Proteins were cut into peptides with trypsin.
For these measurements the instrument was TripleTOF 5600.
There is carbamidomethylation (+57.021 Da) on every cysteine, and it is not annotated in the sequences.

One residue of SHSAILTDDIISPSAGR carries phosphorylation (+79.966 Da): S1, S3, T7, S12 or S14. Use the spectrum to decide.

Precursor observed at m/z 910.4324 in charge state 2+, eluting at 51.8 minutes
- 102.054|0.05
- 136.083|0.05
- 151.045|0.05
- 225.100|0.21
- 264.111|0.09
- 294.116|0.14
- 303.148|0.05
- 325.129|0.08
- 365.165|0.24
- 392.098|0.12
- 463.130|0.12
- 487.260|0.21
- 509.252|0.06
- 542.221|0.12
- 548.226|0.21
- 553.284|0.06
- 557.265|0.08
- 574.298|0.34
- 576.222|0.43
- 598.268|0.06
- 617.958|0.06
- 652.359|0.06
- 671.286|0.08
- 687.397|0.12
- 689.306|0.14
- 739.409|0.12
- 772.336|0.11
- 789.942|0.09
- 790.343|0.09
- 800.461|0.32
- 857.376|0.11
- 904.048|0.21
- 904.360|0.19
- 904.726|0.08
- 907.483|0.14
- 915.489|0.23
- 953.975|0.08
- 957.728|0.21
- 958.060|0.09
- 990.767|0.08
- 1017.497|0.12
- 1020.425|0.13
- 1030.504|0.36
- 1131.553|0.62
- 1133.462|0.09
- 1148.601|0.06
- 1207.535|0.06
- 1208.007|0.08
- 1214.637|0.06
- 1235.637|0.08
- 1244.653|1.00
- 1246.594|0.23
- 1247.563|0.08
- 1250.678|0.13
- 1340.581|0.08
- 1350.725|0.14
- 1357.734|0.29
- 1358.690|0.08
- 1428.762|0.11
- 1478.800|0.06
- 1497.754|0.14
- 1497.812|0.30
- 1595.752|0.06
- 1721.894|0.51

Evidence: b2 at 225.100 and y15 at 1595.752. Fits S3. Does not fit S1. A modification at S3 accounts for b5 at 576.222, y11 at 1131.553 and y12 at 1244.653, whereas one at T7 does not. The evidence from b5 at 576.222, y11 at 1131.553 and y12 at 1244.653 fits S3 and not S12. Modification site S3, peptide SHS(ph)AILTDDIISPSAGR.

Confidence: confident, 99%
Peak identities: 225.100 -> b2, 294.116 -> b3-H3PO4, 392.098 -> b3, 463.130 -> b4, 487.260 -> y5, 548.226 -> a5, 557.265 -> y6-NH3, 574.298 -> y6, 576.222 -> b5, 671.286 -> b6-H2O, 689.306 -> b6, 772.336 -> b7-H2O, 790.343 -> b7, 800.461 -> y8, 915.489 -> y9, 1030.504 -> y10, 1131.553 -> y11, 1148.601 -> b11-H3PO4, 1235.637 -> b12-H3PO4, 1244.653 -> y12, 1246.594 -> b11, 1357.734 -> y13, 1428.762 -> y14, 1497.812 -> y15-H3PO4, 1595.752 -> y15